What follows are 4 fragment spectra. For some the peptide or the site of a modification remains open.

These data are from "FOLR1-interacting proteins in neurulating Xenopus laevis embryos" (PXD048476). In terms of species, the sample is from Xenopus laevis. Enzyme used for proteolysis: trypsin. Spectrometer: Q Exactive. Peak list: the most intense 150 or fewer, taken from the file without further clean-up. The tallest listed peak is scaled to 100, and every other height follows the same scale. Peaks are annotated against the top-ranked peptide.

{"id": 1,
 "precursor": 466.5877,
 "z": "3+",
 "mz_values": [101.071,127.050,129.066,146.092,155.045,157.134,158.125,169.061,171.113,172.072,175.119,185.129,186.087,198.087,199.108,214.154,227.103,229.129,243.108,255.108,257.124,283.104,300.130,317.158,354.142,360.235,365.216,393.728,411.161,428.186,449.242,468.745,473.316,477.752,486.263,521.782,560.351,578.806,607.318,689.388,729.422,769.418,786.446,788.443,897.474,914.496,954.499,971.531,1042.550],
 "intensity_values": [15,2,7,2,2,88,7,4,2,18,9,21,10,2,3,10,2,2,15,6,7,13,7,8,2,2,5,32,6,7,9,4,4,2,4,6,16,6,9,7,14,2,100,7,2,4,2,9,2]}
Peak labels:
175.119: y1
360.235: y2
473.316: y3
560.351: y4
689.388: y5
786.446: y6
393.728: y6^2
914.496: y7
971.531: y8
486.263: y8^2
1042.550: y9
521.782: y9^2
578.806: y10^2
607.318: y11^2
185.129: b2
769.418: y6-17
897.474: y7-17
449.242: y7-17^2
954.499: y8-17
477.752: y8-17^2
157.134: a2
214.154: a3
129.066: int. AG
171.113: int. LG
172.072: int. GN
186.087: int. NA
199.108: int. PE-28
227.103: int. PE
243.108: int. GNA
257.124: int. AGQ
300.130: int. GNAG
101.071: imm(Q)
Top candidate: ALGNAGQPESIK[+57.0215]R
How sure: 0.90
Elemental formula: C58H100N20O20; Precursor error: -0.7 ppm; Measured neutral mass: 1396.741 Da; Order not fixed by the main ion series: A1-L2

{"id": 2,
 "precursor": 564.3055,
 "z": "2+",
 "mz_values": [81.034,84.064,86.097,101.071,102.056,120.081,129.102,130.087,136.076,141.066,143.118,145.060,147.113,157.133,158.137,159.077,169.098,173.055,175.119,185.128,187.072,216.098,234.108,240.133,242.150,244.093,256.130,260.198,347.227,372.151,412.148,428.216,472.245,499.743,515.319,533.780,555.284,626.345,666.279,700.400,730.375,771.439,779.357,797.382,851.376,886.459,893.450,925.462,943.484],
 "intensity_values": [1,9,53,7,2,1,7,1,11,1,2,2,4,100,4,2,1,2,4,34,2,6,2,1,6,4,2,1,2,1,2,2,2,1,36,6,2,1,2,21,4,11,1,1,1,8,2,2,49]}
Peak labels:
147.113: y1
260.198: y2
347.227: y3
515.319: y5
700.400: y7
771.439: y8
886.459: y9
943.484: y10
472.245: y10^2
185.128: b2
242.150: b3
428.216: b5
129.102: y1-18
130.087: y1-17
626.345: y6-17
925.462: y10-18
851.376: b10-17
157.133: a2
141.066: int. AS-18
145.060: int. GN[+0.9840]-28
159.077: int. AS
169.098: int. PA
173.055: int. GN[+0.9840]
187.072: int. N[+0.9840]A
244.093: int. GN[+0.9840]A
256.130: int. PAS
372.151: int. N[+0.9840]AGQ
86.097: imm(L/I)
101.071: imm(Q)
158.137: a2 iso1
Top candidate: AIGN[+0.9840]AGQPASIK
How sure: 0.99
Elemental formula: C48H82N14O17; Precursor error: -1.6 ppm; Measured neutral mass: 1126.596 Da; Order not fixed by the main ion series: A1-I2, G6-Q7, P8-A9

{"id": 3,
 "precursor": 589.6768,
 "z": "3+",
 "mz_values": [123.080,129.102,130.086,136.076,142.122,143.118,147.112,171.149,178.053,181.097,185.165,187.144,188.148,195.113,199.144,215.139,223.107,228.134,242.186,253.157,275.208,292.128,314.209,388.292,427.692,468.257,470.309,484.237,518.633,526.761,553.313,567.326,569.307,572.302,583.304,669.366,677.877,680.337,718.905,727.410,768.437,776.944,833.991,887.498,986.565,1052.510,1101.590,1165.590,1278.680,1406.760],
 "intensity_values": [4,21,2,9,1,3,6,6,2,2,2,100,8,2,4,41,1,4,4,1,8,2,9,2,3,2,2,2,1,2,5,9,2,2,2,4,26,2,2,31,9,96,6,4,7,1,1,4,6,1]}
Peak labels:
147.112: y1
275.208: y2
388.292: y3
986.565: y8
1101.590: y9
677.877: y11^2
727.410: y12^2
776.944: y13^2
215.139: b2
314.209: b3
129.102: y1-18
130.086: y1-17
669.366: y11-17^2
768.437: y13-17^2
187.144: a2
171.149: int. VV-28
199.144: int. VV
228.134: int. NI
242.186: int. LK
468.257: int. VPRN[+0.9840]
188.148: a2 iso1
Top candidate: TLVVPRN[+0.9840]NEQNILKK
How sure: 0.85
Alternatives: TLVVPRNNEQN[+0.9840]ILKK (0.05)
Elemental formula: C77H135N23O24; Precursor error: +2.0 ppm; Measured neutral mass: 1766.009 Da; Order not fixed by the main ion series: T1-L2, P5-R6, N8-I12

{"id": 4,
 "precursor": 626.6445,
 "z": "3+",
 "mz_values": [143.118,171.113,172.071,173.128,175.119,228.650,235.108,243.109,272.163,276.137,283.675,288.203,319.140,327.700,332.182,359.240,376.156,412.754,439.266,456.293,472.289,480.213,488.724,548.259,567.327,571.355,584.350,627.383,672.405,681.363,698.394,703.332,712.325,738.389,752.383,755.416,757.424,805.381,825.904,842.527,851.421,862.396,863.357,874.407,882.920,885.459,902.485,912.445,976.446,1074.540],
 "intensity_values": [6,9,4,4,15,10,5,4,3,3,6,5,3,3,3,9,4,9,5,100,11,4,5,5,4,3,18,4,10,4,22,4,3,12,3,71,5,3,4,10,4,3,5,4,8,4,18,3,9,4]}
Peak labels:
175.119: y1
288.203: y2
359.240: y3
456.293: y4
228.650: y4^2
584.350: y5
698.394: y6
755.416: y7
902.485: y8
1074.540: y10
752.383: y14^2
825.904: y15^2
882.920: y16^2
976.446: b9
488.724: b9^2
439.266: y4-17
567.327: y5-17
681.363: y6-17
738.389: y7-17
885.459: y8-17
874.407: y16-17^2
912.445: b9-64
480.213: b9-17^2
172.071: int. GN
243.109: int. NQ
276.137: int. M[+15.9949]K
319.140: int. FGN
Top candidate: INM[+15.9949]KAETGN[+0.9840]FGNQPALR
How sure: 0.65
Alternatives: IN[+0.9840]M[+15.9949]KAETGNFGNQPALR (0.15)
Measured neutral mass: 1876.912 Da